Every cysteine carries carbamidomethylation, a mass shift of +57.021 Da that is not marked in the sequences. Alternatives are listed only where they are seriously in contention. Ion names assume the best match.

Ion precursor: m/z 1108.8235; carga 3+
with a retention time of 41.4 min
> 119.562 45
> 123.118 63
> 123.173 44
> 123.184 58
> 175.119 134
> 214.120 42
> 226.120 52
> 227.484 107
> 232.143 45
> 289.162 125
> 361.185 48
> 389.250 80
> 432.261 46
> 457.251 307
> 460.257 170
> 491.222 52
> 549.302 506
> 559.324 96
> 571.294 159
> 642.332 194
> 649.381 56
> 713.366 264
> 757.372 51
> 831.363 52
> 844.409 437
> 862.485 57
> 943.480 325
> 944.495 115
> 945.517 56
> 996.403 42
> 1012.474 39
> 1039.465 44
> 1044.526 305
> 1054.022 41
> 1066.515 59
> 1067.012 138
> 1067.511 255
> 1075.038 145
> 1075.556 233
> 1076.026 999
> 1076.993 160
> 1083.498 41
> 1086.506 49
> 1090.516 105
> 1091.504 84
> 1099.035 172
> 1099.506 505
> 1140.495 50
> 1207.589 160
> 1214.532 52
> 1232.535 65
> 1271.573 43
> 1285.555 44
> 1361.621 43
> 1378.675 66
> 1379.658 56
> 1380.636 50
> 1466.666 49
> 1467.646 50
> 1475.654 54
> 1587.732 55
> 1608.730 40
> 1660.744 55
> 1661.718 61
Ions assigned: y1 at 175.119, y2 at 232.143, y4 at 457.251, y5 at 571.294, y6 at 642.332, y7 at 713.366, y8 at 844.409, y9 at 943.480, y10 at 1044.526, y11 at 1207.589, b13 at 1285.555, y13-NH3 at 1361.621
Best match: SDPSGTCSLHTAASTLEDDGNYTVMAANPQGR with an M+1 precursor, probability 0.85
Modified residues: only the fixed ones; Formula: C134H211N41O54S2; Theoretical neutral mass: 3322.4466 Da; Backbone bonds with an ion: 11 of 31; Organism: Bos taurus; Measured neutral mass: 3323.449 Da (M+1 peak); Order not fixed by the main ion series: S1-A13, S14-N21, P29-Q30

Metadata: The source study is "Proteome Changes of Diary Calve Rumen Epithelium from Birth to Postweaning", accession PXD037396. Material from Bos taurus was analysed. Recorded for this sample: strain: Holstein; material: rumen epithelium. The protease used was trypsin. Fragmentation: HCD; instrument: Q Exactive HF.